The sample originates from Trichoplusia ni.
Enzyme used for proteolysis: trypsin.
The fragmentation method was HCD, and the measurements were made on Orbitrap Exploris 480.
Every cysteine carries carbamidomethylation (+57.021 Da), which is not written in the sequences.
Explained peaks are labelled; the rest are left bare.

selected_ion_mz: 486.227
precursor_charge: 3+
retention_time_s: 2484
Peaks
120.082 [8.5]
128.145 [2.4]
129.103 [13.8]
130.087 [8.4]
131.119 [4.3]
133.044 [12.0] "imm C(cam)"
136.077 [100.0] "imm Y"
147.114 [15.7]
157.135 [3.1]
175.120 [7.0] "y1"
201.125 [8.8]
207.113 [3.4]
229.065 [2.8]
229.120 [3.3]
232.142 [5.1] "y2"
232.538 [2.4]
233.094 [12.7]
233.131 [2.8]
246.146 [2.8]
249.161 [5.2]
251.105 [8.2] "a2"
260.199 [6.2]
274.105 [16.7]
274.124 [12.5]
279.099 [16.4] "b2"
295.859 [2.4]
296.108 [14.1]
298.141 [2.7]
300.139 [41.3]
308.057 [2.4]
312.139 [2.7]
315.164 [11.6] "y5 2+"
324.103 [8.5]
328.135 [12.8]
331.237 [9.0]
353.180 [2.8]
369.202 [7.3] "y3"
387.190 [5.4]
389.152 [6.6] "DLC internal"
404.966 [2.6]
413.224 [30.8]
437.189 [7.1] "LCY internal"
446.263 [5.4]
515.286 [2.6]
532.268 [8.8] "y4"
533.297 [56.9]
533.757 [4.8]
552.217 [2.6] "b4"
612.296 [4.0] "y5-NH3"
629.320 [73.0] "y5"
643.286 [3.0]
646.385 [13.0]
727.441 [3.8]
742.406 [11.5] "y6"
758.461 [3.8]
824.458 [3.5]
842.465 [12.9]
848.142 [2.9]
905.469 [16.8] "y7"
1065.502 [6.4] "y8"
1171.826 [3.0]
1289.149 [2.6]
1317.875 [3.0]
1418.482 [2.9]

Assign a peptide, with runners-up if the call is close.
* YDLCYLPYHGR - almost certain, 99%

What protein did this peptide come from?
Uncharacterized protein LOC113496989 (LOC113496989, A0A7E5VV68), residues 270 to 280.